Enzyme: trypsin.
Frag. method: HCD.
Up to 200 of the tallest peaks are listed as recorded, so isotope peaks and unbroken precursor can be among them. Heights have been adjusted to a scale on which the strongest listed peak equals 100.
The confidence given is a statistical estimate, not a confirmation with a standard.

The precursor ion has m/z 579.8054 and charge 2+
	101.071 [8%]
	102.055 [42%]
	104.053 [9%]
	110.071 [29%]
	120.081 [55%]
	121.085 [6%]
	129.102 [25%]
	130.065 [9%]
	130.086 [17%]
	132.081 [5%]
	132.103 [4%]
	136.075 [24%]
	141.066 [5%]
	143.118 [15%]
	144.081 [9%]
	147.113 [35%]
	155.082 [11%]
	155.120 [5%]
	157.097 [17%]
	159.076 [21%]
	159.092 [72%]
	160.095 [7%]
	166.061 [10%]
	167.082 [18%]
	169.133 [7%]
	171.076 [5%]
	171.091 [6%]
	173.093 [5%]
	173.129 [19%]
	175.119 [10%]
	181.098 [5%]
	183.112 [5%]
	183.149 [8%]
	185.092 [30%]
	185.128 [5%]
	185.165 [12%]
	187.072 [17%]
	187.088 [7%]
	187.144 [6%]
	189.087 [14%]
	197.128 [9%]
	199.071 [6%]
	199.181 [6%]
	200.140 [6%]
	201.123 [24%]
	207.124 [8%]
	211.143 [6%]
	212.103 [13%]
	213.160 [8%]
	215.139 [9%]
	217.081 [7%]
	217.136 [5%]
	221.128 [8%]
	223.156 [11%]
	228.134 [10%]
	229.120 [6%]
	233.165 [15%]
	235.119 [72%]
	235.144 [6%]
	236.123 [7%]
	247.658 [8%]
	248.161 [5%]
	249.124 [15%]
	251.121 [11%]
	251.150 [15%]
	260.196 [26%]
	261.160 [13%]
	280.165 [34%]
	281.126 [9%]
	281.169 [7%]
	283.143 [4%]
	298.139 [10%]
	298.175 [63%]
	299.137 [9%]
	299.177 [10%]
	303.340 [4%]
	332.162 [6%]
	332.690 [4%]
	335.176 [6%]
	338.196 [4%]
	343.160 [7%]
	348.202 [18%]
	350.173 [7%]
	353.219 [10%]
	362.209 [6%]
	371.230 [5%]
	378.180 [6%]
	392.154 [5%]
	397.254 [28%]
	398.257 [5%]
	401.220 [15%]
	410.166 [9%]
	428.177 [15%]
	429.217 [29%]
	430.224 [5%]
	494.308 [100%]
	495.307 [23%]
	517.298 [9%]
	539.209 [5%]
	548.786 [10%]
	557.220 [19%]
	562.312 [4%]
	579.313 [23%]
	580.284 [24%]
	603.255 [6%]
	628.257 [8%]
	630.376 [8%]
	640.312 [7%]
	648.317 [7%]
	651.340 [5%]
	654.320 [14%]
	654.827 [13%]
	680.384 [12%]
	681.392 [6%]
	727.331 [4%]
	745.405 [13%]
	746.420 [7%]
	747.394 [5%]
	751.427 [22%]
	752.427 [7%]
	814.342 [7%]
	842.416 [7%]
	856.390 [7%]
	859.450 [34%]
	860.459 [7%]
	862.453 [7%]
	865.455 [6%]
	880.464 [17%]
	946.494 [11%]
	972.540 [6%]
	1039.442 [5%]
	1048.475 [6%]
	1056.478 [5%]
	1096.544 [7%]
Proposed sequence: DALNDLEQLK
Conf.: high
Formula: C49H83N13O19; Calculated mass: 1157.5928 Da; Precursor mass error: +3.0 ppm; Matched intensity: 16%; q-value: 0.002; Protein: Pyruvate carboxylase (PYC2, A0A1D8PLY4); Protein positions: 681-690; Protein's organism: Candida albicans; Measured neutral mass: 1157.596 Da; Specificity: one end was not made by the enzyme; Residues the ladder does not order: D1-A2, E7-Q8
Fragment matches: 101.071 Imm-Q | 102.055 Imm-E | 129.102 y1-H2O | 130.086 y1-NH3 | 147.113 y1 | 159.076 a2 | 187.072 b2 | 260.196 y2 | 371.230 y3-NH3 | 517.298 y4 | 630.376 y5 | 745.405 y6 | 842.416 y7-NH3 | 859.450 y7 | 860.459 y7 13C | 972.540 y8